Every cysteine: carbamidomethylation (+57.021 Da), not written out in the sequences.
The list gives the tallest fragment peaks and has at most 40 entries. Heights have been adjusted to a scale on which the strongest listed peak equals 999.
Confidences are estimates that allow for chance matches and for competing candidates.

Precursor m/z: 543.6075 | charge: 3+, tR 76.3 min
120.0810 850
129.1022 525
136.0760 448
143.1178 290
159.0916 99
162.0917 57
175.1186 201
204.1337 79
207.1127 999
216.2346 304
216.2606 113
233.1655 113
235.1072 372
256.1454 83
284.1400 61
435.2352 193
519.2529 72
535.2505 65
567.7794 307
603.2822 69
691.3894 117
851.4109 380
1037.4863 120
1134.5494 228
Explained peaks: y_1+ (175.12) | y_3+ (435.24) | y_5+ (691.39) | y_6+ (851.41) | y_7+ (1037.49) | y_7++ (519.25) | y_8+ (1134.55) | y_8++ (567.78) | b_2+ (235.11) | a_2+ (207.11) | int(PW-CO) (256.15) | int(PW) (284.14) | imm F (120.08) | imm Y (136.08) | imm W (159.09)
Interpretation: SFFIPWCQKPYR
Confidence in the match: 0.99
Formula: C79H109N19O17S
Matched intensity: 74%
Backbone bonds with an ion: 7 of 11
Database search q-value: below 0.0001
Measured neutral mass: 1627.801 Da

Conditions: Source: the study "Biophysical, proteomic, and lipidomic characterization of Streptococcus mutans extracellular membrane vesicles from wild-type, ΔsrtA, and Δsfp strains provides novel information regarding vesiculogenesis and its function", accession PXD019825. The biological material was derived from Streptococcus mutans serotype C. Protein cleavage by trypsin. The peptides were measured on Q Exactive HF.